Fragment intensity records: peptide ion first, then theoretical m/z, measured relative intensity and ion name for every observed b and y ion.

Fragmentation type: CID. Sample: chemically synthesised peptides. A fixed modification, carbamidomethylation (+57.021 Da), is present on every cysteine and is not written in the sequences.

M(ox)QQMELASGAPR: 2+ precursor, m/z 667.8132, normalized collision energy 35
- 272.172,608 = y2
- 276.101,228 = b2
- 343.209,156 = y3
- 400.230,501 = y4
- 404.160,307 = b3
- 466.237,5 = y9^2+
- 487.262,999 = y5
- 530.266,19 = y10^2+
- 535.200,253 = b4
- 558.299,752 = y6
- 594.296,10 = y11^2+
- 671.383,194 = y7
- 777.327,316 = b6
- 800.426,552 = y8
- 848.364,406 = b7
- 931.467,792 = y9
- 935.396,227 = b8
- 992.418,109 = b9
- 1059.525,675 = y10
- 1063.455,554 = b10
- 1160.507,22 = b11
- 1187.584,20 = y11

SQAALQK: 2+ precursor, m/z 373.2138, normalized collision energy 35
- 147.113,32 = y1
- 216.098,429 = b2
- 230.150,2 = y4^2+
- 265.668,2 = y5^2+
- 275.171,18 = y2
- 287.135,78 = b3
- 329.698,35 = y6^2+
- 358.172,25 = b4
- 388.255,44 = y3
- 459.293,127 = y4
- 471.256,27 = b5
- 530.330,999 = y5
- 599.315,33 = b6
- 658.388,3 = y6

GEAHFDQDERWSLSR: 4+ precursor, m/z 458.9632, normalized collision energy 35
- 175.119,52 = y1
- 187.071,242 = b2
- 188.121,32 = y3^2+
- 198.087,9 = b4^2+
- 231.637,16 = y4^2+
- 258.108,34 = b3
- 262.151,88 = y2
- 271.622,29 = b5^2+
- 329.135,110 = b6^2+
- 350.177,33 = y8^3+
- 375.235,161 = y3
- 392.863,260 = y9^3+
- 393.164,260 = b7^2+
- 395.167,75 = b4
- 402.727,159 = y6^2+
- 431.206,198 = y10^3+
- 450.678,999 = b8^2+
- 462.267,11 = y4
- 467.249,619 = y7^2+
- 480.229,96 = y11^3+
- 486.873,47 = b12^3+
- 524.762,942 = y8^2+
- 525.915,284 = y12^3+
- 542.236,43 = b5
- 553.578,51 = b14^3+
- 588.791,257 = y9^2+
- 593.250,77 = b10^2+
- 646.305,61 = y10^2+
- 648.346,35 = y5
- 657.263,87 = b6
- 686.289,11 = b11^2+
- 719.839,186 = y11^2+
- 729.805,70 = b12^2+
- 785.321,18 = b7
- 786.347,20 = b13^2+
- 788.369,12 = y12^2+
- 804.448,14 = y6
- 1029.391,1 = b9

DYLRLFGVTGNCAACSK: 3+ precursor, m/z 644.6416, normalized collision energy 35
- 197.591,8 = y3^2+
- 233.110,17 = y4^2+
- 234.145,53 = y2
- 279.098,22 = b2
- 331.187,29 = b5^2+
- 348.644,31 = y6^2+
- 392.182,11 = b3
- 394.175,107 = y3
- 404.721,47 = b6^2+
- 405.665,93 = y7^2+
- 433.232,62 = b7^2+
- 434.176,76 = y8^2+
- 465.213,141 = y4
- 482.766,250 = b8^2+
- 484.700,397 = y9^2+
- 533.290,286 = b9^2+
- 534.234,73 = y10^2+
- 536.250,225 = y5
- 548.283,141 = b4
- 561.801,146 = b10^2+
- 562.745,190 = y11^2+
- 618.822,194 = b11^2+
- 636.279,999 = y12^2+
- 661.367,84 = b5
- 692.821,109 = y13^2+
- 696.280,188 = y6
- 698.838,234 = b12^2+
- 734.356,197 = b13^2+
- 769.875,249 = b14^2+
- 770.872,69 = y14^2+
- 808.435,231 = b6
- 810.323,259 = y7
- 827.414,134 = y15^2+
- 849.890,127 = b15^2+
- 865.457,163 = b7
- 867.345,242 = y8
- 893.406,163 = b16^2+
- 908.945,60 = y16^2+
- 964.525,231 = b8
- 968.392,225 = y9
- 1065.573,46 = b9
- 1067.461,16 = y10
- 1122.594,24 = b10
- 1124.482,27 = y11
- 1271.551,1 = y12
- 1384.635,3 = y13
- 1396.668,3 = b12

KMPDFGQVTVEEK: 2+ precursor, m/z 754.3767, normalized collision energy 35
- 260.143,32 = b2
- 276.155,61 = y2
- 402.689,5 = b7^2+
- 405.198,92 = y3
- 452.223,4 = b8^2+
- 472.222,118 = b4
- 504.266,30 = y4
- 552.281,4 = b10^2+
- 605.314,103 = y5
- 616.803,46 = b11^2+
- 619.291,33 = b5
- 624.809,851 = y11^2+
- 676.312,53 = b6
- 681.324,30 = b12^2+
- 690.329,732 = y12^2+
- 704.383,86 = y6
- 804.371,37 = b7
- 832.441,30 = y7
- 889.463,121 = y8
- 903.439,47 = b8
- 1004.487,16 = b9
- 1036.531,274 = y9
- 1103.555,56 = b10
- 1151.558,79 = y10
- 1232.598,220 = b11
- 1248.611,999 = y11
- 1361.641,71 = b12
- 1379.651,139 = y12

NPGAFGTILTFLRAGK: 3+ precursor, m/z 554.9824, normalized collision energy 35
- 204.134,5 = y2
- 212.103,59 = b2
- 216.140,5 = y4^2+
- 269.124,27 = b3
- 275.171,12 = y3
- 340.162,40 = b4
- 346.216,16 = y6^2+
- 396.740,44 = y7^2+
- 431.272,22 = y4
- 453.282,44 = y8^2+
- 487.230,50 = b5
- 509.824,46 = y9^2+
- 560.348,10 = y10^2+
- 588.859,608 = y11^2+
- 645.299,15 = b7
- 662.393,631 = y12^2+
- 691.425,53 = y6
- 694.888,25 = b13^2+
- 697.911,577 = y13^2+
- 726.422,999 = y14^2+
- 730.406,17 = b14^2+
- 758.383,42 = b8
- 758.917,42 = b15^2+
- 774.948,55 = y15^2+
- 792.473,56 = y7
- 871.467,8 = b9
- 905.557,16 = y8
- 972.515,1 = b10
- 1018.641,1 = y9
- 1119.583,2 = b11
- 1119.688,2 = y10
- 1176.710,1 = y11
- 1232.667,1 = b12
- 1323.778,1 = y12

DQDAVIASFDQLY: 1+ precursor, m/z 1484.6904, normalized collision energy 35
- 423.224,1 = y3
- 430.157,2 = b4
- 529.225,13 = b5
- 538.251,4 = y4
- 642.309,30 = b6
- 685.319,8 = y5
- 713.346,70 = b7
- 772.351,39 = y6
- 800.378,51 = b8
- 843.388,84 = y7
- 947.447,62 = b9
- 956.472,101 = y8
- 1055.541,21 = y9
- 1062.474,50 = b10
- 1126.578,11 = y10
- 1190.532,185 = b11
- 1241.605,8 = y11
- 1303.616,999 = b12
- 1369.663,5 = y12

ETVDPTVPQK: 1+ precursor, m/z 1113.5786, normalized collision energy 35
- 330.166,3 = b3
- 372.224,496 = y3
- 445.193,12 = b4
- 471.293,41 = y4
- 542.246,20 = b5
- 572.340,8 = y5
- 643.293,36 = b6
- 669.393,999 = y6
- 742.362,300 = b7
- 784.420,58 = y7
- 839.415,2 = b8
- 883.488,13 = y8
- 967.473,18 = b9
- 984.536,20 = y9

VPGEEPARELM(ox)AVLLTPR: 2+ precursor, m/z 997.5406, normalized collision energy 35
- 373.219,3 = y3
- 383.193,2 = b4
- 483.238,1 = b9^2+
- 486.303,4 = y4
- 512.235,5 = b5
- 515.310,2 = y9^2+
- 599.388,6 = y5
- 609.288,3 = b6
- 613.298,2 = b11^2+
- 648.816,5 = b12^2+
- 657.882,2 = y11^2+
- 680.325,4 = b7
- 693.400,4 = y12^2+
- 698.350,6 = b13^2+
- 698.456,6 = y6
- 741.927,37 = y13^2+
- 754.893,4 = b14^2+
- 769.493,6 = y7
- 806.448,38 = y14^2+
- 811.435,4 = b15^2+
- 836.426,5 = b8
- 861.958,17 = b16^2+
- 870.969,6 = y15^2+
- 899.480,79 = y16^2+
- 910.485,9 = b17^2+
- 916.528,10 = y8
- 948.006,18 = y17^2+
- 965.469,999 = b9
- 1029.613,4 = y9
- 1078.553,5 = b10
- 1158.655,6 = y10
- 1225.588,4 = b11
- 1296.625,5 = b12
- 1314.756,2 = y11
- 1385.793,2 = y12
- 1395.694,5 = b13
- 1482.846,2 = y13
- 1508.778,3 = b14
- 1621.862,2 = b15
- 1722.909,4 = b16
- 1740.931,1 = y15
- 1819.962,5 = b17
- 1895.005,1 = y17

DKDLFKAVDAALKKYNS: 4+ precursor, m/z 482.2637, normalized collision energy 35
- 180.082,3 = b3^2+
- 220.093,9 = y2
- 236.624,3 = b4^2+
- 244.129,51 = b2
- 256.129,4 = y4^2+
- 273.485,7 = b7^3+
- 306.508,3 = b8^3+
- 310.158,1 = b5^2+
- 320.177,14 = y5^2+
- 337.182,3 = y9^3+
- 344.850,5 = b9^3+
- 359.156,177 = b3
- 368.529,26 = b10^3+
- 370.205,7 = y10^3+
- 374.205,11 = b6^2+
- 376.719,78 = y6^2+
- 383.156,12 = y3
- 392.208,19 = b11^3+
- 393.884,36 = y11^3+
- 409.724,32 = b7^2+
- 412.237,36 = y7^2+
- 429.903,38 = b12^3+
- 447.756,999 = y8^2+
- 459.258,51 = b8^2+
- 472.240,58 = b4
- 472.601,58 = b13^3+
- 485.605,36 = y13^3+
- 505.269,199 = y9^2+
- 511.251,85 = y4
- 515.300,29 = b14^3+
- 516.772,295 = b9^2+
- 552.290,69 = b10^2+
- 554.803,243 = y10^2+
- 561.642,516 = y15^3+
- 569.654,54 = b15^3+
- 587.809,75 = b11^2+
- 590.322,500 = y11^2+
- 604.340,47 = y16^3+
- 607.668,128 = b16^3+
- 619.309,135 = b5
- 639.346,110 = y5
- 644.351,15 = b12^2+
- 654.370,206 = y12^2+
- 708.398,8 = b13^2+
- 727.904,34 = y13^2+
- 747.404,49 = b6
- 752.430,52 = y6
- 772.446,16 = b14^2+
- 784.446,4 = y14^2+
- 818.441,15 = b7
- 823.467,12 = y7
- 841.959,3 = y15^2+
- 853.977,5 = b15^2+
- 894.504,7 = y8
- 906.007,1 = y16^2+
- 917.509,9 = b8
- 1009.531,9 = y9
- 1032.536,2 = b9
- 1103.573,1 = b10
- 1108.600,1 = y10
- 1174.610,4 = b11
- 1179.637,1 = y11
- 1287.694,1 = b12
- 1415.789,1 = b13

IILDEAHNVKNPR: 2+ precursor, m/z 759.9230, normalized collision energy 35
- 227.175,31 = b2
- 272.172,231 = y2
- 340.259,32 = b3
- 364.214,6 = y6^2+
- 386.215,316 = y3
- 432.744,140 = y7^2+
- 455.286,69 = b4
- 468.262,95 = y8^2+
- 503.272,17 = b9^2+
- 514.310,380 = y4
- 532.783,462 = y9^2+
- 567.319,25 = b10^2+
- 584.329,46 = b5
- 590.297,196 = y10^2+
- 613.378,256 = y5
- 624.341,19 = b11^2+
- 646.839,999 = y11^2+
- 655.366,65 = b6
- 703.381,199 = y12^2+
- 727.421,705 = y6
- 792.425,190 = b7
- 864.480,608 = y7
- 906.468,169 = b8
- 935.517,357 = y8
- 1005.536,344 = b9
- 1064.560,188 = y9
- 1133.631,224 = b10
- 1179.587,161 = y10
- 1247.674,101 = b11
- 1292.671,160 = y11
- 1344.727,46 = b12
- 1405.755,1 = y12